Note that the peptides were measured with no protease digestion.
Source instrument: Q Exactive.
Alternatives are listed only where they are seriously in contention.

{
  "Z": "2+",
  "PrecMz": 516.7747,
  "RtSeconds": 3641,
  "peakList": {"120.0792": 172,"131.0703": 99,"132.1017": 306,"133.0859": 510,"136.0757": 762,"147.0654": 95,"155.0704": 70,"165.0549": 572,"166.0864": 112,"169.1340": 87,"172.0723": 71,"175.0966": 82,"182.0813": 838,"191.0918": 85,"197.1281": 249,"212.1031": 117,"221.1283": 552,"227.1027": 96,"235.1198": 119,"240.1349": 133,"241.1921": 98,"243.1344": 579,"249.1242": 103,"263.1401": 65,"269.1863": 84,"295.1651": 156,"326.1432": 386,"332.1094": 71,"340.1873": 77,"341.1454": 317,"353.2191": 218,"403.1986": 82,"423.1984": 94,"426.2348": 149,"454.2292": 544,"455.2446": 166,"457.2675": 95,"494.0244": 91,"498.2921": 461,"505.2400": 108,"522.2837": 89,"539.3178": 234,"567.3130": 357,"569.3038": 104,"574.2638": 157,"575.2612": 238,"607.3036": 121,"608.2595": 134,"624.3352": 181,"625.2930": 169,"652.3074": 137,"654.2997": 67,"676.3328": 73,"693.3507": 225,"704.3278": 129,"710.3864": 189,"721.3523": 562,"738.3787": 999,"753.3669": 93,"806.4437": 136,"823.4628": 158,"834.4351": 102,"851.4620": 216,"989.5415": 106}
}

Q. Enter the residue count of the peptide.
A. 9 residues.

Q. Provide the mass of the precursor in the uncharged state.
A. 1031.535 Da [(m/z − 1.00728) × 2].

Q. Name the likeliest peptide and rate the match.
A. LPENIGNLY
Confidence in the match: 0.98
Lower-ranked matches: none

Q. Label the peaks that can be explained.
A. Imm-Y 136.0757 | y1 182.0813 | y2 295.1651 | b3 340.1873 | int PEN 341.1454 | a4 426.2348 | b4 454.2292 | a5 539.3178 | b5 567.3130 | b6-17 607.3036 | b6 624.3352 | int PENIGN 625.2930 | y6-17 676.3328 | y6 693.3507 | a7 710.3864 | b7-17 721.3523 | b7 738.3787 | a8 823.4628 | b8-17 834.4351 | b8 851.4620

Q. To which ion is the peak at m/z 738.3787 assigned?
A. The ion observed at m/z 738.3787 is b7. It represents the first 7 residues (LPENIGN), charge 1+.

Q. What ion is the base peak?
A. m/z 738.3787 represents b7, namely the first 7 residues (LPENIGN), charge 1+.

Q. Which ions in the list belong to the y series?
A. y1, y2 and y6.

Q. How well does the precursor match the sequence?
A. m/z calculated: 516.7717. Resulting error: +5.9 ppm.